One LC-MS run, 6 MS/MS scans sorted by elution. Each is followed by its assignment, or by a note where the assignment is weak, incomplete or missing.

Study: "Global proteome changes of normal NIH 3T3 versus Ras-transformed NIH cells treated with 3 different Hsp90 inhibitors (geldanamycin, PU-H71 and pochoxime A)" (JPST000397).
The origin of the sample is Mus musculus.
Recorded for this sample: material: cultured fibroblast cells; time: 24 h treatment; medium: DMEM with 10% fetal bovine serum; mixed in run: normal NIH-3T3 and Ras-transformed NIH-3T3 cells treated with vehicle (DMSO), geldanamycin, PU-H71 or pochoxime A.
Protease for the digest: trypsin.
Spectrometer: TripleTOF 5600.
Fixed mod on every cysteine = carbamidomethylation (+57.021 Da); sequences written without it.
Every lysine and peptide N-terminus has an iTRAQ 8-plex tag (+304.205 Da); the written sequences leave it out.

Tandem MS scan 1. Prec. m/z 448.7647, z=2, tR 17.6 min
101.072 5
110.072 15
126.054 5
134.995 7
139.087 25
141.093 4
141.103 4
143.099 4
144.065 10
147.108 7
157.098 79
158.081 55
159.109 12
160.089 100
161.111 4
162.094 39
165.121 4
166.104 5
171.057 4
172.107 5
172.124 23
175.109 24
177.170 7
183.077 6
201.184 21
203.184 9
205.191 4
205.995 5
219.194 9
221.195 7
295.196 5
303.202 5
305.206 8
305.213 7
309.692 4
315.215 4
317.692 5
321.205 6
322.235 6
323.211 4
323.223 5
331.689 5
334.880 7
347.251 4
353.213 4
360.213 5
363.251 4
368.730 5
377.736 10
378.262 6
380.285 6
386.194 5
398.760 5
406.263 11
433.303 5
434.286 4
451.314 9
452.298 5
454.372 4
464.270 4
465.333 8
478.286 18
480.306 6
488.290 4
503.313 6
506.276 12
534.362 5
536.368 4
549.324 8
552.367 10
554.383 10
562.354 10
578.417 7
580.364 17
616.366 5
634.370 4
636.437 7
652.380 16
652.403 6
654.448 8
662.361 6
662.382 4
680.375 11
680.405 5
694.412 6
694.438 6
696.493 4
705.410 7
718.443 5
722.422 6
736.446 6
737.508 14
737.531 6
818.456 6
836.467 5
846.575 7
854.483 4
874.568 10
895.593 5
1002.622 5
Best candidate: none found

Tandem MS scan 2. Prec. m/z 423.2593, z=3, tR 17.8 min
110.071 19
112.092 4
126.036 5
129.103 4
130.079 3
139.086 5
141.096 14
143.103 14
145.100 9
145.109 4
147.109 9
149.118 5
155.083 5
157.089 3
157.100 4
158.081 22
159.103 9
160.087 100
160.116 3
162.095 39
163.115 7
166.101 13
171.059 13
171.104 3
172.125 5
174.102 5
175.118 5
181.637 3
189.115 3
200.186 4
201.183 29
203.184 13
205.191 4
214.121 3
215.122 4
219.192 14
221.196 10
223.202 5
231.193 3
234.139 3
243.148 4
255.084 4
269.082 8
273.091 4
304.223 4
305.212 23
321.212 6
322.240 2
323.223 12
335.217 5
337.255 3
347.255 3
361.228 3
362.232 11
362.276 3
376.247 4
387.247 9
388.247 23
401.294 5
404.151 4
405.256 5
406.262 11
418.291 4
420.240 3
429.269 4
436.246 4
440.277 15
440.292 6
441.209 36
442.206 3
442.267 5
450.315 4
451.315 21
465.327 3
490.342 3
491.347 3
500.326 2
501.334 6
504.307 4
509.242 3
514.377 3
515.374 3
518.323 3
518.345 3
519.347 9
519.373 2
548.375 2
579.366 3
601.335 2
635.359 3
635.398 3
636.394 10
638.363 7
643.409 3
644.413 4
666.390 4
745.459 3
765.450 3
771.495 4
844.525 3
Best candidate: not identified

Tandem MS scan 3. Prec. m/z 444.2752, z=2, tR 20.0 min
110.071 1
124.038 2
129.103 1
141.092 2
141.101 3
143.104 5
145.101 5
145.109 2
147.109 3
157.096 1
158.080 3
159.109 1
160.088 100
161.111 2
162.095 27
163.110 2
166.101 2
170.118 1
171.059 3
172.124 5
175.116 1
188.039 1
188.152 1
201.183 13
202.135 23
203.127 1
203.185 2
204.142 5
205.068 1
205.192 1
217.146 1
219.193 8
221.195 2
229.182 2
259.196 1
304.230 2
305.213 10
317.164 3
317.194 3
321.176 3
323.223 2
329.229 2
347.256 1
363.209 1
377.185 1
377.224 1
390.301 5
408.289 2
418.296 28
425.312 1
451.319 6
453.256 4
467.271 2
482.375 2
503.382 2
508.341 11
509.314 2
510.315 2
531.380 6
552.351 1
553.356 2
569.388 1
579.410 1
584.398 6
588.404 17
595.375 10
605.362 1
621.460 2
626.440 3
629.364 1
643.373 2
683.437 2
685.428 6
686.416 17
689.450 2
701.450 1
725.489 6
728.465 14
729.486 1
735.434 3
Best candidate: no reliable match

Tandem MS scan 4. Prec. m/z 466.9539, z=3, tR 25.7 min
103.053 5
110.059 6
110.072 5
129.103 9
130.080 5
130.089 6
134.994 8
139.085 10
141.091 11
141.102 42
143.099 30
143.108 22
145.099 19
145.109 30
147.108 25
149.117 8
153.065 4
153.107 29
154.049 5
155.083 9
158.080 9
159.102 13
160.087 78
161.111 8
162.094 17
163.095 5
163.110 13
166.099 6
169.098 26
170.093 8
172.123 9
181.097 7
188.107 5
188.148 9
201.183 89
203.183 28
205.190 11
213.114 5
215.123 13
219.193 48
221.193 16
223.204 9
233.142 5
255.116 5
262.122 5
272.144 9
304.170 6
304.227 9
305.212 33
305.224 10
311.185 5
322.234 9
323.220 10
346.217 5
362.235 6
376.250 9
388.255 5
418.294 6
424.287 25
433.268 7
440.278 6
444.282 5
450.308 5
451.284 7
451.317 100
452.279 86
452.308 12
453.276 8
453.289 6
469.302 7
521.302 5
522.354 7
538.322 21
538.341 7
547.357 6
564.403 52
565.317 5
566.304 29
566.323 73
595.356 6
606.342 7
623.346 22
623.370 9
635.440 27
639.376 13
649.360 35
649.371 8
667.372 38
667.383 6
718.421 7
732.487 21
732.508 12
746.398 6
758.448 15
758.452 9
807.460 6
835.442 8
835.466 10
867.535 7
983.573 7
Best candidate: FNTPALK
Conf.: 0.90
Theoretical neutral mass: 1397.8492 Da
Intensity explained: 33%
What each peak is: intact tag at 305.212 | a1 at 424.287 | y1 at 451.317 | b1 at 452.279 | a2 at 538.322 | y2 at 564.403 | b2 at 566.323 | y3 at 635.440 | a3 at 639.376 | b3-H2O at 649.360 | b3 at 667.372 | y4 at 732.487 | a5 at 807.460 | b5 at 835.466

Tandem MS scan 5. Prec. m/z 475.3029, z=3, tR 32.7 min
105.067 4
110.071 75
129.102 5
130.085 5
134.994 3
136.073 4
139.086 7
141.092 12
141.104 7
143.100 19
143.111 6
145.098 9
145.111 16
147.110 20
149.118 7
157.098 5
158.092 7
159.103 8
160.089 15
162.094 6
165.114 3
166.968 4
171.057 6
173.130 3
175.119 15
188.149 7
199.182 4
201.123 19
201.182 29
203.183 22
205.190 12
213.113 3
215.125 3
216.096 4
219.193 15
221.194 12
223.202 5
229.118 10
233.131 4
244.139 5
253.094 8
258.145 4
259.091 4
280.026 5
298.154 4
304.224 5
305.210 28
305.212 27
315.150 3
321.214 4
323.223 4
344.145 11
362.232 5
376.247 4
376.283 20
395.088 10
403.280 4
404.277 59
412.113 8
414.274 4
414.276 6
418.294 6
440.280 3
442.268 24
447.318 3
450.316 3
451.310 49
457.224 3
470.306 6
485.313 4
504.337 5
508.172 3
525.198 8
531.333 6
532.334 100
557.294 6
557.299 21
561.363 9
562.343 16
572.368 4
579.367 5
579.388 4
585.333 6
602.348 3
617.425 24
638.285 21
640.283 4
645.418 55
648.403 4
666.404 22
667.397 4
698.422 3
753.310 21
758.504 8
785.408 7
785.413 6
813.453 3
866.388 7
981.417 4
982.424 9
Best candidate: VAGLLSQK
Conf.: 0.85
Theoretical neutral mass: 1422.9020 Da
Intensity explained: 35%
What each peak is: intact tag at 305.210 | a1 at 376.283 | b1 at 404.277 | a2 at 447.318 | y1 at 451.310 | a3 at 504.337 | b3 at 532.334 | y2-H2O at 561.363 | y2-NH3 at 562.343 | y2 at 579.367 | a4 at 617.425 | b4 at 645.418 | y3 at 666.404 | b5 at 758.504

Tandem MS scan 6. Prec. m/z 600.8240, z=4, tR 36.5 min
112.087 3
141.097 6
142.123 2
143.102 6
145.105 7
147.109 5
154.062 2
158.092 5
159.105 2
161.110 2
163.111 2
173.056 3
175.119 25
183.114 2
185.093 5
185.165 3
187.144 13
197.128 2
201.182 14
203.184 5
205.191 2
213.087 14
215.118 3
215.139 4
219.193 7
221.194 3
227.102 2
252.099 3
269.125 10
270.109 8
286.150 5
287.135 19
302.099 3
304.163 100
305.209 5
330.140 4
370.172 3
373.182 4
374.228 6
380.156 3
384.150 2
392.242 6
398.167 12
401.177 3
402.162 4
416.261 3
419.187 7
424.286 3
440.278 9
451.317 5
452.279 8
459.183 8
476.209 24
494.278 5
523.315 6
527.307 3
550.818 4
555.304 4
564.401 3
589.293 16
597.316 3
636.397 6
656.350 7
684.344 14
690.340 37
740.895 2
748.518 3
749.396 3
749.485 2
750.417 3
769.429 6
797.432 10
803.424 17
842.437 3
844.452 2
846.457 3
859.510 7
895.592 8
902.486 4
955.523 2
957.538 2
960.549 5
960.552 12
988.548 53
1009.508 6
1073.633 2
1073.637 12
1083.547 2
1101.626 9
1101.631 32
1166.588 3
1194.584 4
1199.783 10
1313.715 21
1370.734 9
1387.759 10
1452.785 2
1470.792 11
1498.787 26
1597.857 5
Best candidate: no peptide assigned